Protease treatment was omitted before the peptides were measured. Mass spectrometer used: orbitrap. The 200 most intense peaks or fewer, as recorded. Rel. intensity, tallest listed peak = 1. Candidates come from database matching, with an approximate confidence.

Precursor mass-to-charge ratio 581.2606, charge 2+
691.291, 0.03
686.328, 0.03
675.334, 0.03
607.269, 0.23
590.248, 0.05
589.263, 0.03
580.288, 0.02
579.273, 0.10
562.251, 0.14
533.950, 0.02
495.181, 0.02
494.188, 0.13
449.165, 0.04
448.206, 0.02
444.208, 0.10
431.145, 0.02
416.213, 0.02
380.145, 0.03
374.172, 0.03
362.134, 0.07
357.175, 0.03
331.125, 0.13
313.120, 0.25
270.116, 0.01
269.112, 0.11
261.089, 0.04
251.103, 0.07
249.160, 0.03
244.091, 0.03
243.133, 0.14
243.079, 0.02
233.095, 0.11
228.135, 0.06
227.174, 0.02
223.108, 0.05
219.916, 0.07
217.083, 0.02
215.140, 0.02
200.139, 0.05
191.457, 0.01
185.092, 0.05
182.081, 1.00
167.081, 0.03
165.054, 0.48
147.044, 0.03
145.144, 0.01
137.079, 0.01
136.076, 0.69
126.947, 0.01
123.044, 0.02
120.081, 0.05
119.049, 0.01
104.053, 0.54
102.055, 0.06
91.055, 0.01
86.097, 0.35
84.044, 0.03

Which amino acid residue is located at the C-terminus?
Tyrosine, Y.

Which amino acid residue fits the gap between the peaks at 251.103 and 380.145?
The match is glutamate (E): gap 129.042, residue mass 129.043.

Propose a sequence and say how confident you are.
* YSENIIEMY | 99%

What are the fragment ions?
84.044 Imm-E-H2O
86.097 Imm-L/I
102.055 Imm-E
104.053 Imm-M
136.076 Imm-Y
137.079 Imm-Y isotope
182.081 y1
200.139 int. NI-CO
215.140 int. IE-CO
217.083 int. SE
223.108 a2
227.174 int. II
228.135 int. NI
233.095 b2-H2O
243.079 int. EM-H2O
243.133 int. IE
244.091 int. EN
251.103 b2
261.089 int. EM
313.120 y2
331.125 int. SEN
357.175 int. ENI
362.134 b3-H2O
374.172 int. IEM
380.145 b3
444.208 int. SENI
494.188 b4
579.273 a5
589.263 b5-H2O
590.248 b5-NH3
607.269 b5